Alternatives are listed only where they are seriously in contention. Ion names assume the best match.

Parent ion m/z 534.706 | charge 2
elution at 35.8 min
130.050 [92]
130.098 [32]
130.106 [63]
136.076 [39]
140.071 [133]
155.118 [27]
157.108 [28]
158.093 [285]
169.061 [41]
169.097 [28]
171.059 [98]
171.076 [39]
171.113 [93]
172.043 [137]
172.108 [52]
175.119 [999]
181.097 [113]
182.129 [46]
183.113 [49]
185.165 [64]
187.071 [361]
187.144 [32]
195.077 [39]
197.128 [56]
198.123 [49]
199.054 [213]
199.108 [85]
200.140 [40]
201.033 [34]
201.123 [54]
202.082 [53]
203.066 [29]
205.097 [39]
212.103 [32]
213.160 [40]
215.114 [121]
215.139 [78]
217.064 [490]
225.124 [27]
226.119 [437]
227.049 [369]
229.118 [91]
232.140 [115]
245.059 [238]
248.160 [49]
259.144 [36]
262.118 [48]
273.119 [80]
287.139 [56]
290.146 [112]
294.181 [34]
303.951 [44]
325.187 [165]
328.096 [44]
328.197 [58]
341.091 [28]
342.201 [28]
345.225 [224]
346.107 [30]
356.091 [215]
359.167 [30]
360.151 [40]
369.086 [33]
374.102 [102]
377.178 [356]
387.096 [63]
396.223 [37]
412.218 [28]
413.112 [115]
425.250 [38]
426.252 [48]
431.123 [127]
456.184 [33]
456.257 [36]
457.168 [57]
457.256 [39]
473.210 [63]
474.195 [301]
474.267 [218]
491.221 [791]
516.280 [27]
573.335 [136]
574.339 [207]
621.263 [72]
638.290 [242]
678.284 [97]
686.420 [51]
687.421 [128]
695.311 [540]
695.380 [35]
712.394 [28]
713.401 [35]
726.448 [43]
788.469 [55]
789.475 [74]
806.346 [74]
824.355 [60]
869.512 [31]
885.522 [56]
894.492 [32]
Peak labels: 175.119: y1 +R, 290.146: y2 +D, 377.178: y3 +S, 491.221: y4 +N, 638.290: y5 +F, 695.311: y6 +G, 824.355: y7 +E, 245.059: b2 +C(pyrocam)T, 374.102: b3 +E, 431.123: b4 +G, 157.108: y1-H2O, 158.093: y1-NH3, 273.119: y2-NH3, 359.167: y3-H2O, 360.151: y3-NH3, 473.210: y4-H2O, 474.195: y4-NH3, 621.263: y5-NH3, 678.284: y6-NH3, 806.346: y7-H2O, 227.049: b2-H2O, 356.091: b3-H2O, 413.112: b4-H2O, 217.064: a2, 346.107: a3, 169.061: internal EG-H2O, 187.071: internal EG, 202.082: internal NS, 203.066: internal SD, 205.097: internal GF, 262.118: internal FN
Peptide: C(pyrocam)TEGFNSDR
Probability: 75%

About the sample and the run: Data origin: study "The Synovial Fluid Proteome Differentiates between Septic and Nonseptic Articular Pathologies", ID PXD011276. Organism of origin: Equus caballus. Sample conditions: material: synovial fluid; health: osteochondrosis; extract: ProteoMiner low-abundance protein enrichment, on-bead tryptic digest. Proteins were proteolysed with trypsin. MS/MS acquired on Q Exactive.